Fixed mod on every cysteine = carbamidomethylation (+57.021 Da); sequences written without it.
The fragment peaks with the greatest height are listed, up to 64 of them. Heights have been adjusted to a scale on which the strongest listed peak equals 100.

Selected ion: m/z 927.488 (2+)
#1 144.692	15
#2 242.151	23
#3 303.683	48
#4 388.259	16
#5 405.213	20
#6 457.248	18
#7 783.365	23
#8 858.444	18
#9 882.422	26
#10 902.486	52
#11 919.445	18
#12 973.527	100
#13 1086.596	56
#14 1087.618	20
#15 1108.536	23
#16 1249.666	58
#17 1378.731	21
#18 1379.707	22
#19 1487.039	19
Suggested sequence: FGVTAEYLASADQIQIK, probability 0.90
Mods: none | Calculated mass: 1852.9571 Da | Share of listed intensity explained: 58% | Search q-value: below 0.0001
Ions assigned: {"int. QI": 242.15, "y3": 388.26, "b4": 405.21, "y8": 902.49, "y9": 973.53, "y10": 1086.60, "y11": 1249.67, "y12": 1378.73}

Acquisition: organism=Burkholderia sp. H5.7(2011). Conditions of this sample: strain: SRS-46; genome: SAMN08567954; material: cells; treatment: uranyl nitrate; dose: 1000 µM uranium; time: 1 day; medium: 4 M medium with 0.04% yeast extract. The proteins had been digested by trypsin. For these measurements the instrument was Q Exactive.